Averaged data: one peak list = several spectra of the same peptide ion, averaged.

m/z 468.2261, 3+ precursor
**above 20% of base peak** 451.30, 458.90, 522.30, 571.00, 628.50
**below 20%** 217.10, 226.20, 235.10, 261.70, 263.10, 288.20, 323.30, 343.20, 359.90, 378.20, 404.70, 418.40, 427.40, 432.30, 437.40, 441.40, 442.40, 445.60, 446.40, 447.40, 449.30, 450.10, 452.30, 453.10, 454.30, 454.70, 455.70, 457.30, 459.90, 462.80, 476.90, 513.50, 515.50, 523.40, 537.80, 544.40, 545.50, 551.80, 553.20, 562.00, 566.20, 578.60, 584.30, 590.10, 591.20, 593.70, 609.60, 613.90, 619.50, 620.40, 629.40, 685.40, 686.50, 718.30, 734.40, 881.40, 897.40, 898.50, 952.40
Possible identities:
- FDDKPDYAYLR | 99%
Explained intensity: 63%
Bonds covered: 8 of 10
Order taken from the database: P5-D6, L10-R11
Matched peaks: 288.20 -> y2 | 451.30 -> y3 | 226.20 -> y3++ | 522.30 -> y4 | 261.70 -> y4++ | 685.40 -> y5 | 343.20 -> y5++ | 897.40 -> y7 | 449.30 -> y7++ | 513.50 -> y8++ | 571.00 -> y9++ | 628.50 -> y10++ | 263.10 -> b2 | 378.20 -> b3 | 718.30 -> b6 | 881.40 -> b7 | 441.40 -> b7++ | 952.40 -> b8 | 476.90 -> b8++ | 562.00 -> y9-H2O++ | 619.50 -> y10-H2O++ | 235.10 -> a2 | 452.30 -> y3 13C | 523.40 -> y4 13C | 686.50 -> y5 13C | 898.50 -> y7 13C

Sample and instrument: The origin of the sample is Schizosaccharomyces pombe. The peptide ions were fragmented by CID. Fragments were measured at unit resolution, so match them within 0.5 m/z.